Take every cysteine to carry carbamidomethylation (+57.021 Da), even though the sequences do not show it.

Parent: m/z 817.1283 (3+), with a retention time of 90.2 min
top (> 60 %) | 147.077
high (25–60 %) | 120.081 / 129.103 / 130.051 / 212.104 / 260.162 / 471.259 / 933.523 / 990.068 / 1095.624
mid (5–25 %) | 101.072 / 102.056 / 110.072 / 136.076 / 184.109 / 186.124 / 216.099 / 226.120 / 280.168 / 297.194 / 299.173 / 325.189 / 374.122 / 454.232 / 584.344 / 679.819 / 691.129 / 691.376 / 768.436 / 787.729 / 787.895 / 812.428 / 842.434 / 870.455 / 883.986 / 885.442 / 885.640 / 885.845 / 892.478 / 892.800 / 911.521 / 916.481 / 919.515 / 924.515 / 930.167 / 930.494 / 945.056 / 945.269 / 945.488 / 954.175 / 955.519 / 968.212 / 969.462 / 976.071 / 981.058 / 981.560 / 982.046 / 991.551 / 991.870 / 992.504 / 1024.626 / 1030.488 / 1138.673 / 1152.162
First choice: DEELNKLLGKVTIAQGGVLPNIQ (confidence 90%)
PTMs: none
Formula: C108H185N29O35
Calculated monoisotopic mass: 2448.3588 Da
Precursor mass error: +1.7 ppm
Share of listed intensity explained: 55%
Cleavages seen: 8 of 22
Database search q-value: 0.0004
Precursor neutral mass: 2448.363 Da
Order not fixed by the main ion series: D1-E3, L4-L7, G9-G17, P20-N21
Assignments: 147.077 (y1), 260.162 (y2), 471.259 (y4), 584.344 (y5), 374.122 (b3), 842.434 (b7), 955.519 (b8), 883.986 (b17²⁺), 933.523 (b18²⁺), 990.068 (b19²⁺), 1095.624 (b21²⁺), 1152.162 (b22²⁺), 130.051 (y1-NH3), 454.232 (y4-NH3), 924.515 (b18-H2O²⁺), 981.058 (b19-H2O²⁺), 981.560 (b19-NH3²⁺), 184.109 (PN-CO internal), 186.124 (GK internal), 212.104 (PN internal), 325.189 (LPN internal), 101.072 (imm. Q), 102.056 (imm. E)

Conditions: The sample was obtained from Homo sapiens. Recorded for this sample: genotype: wild type. No enzymatic digestion preceded the measurement of these peptides. Data were collected on Orbitrap Exploris 480.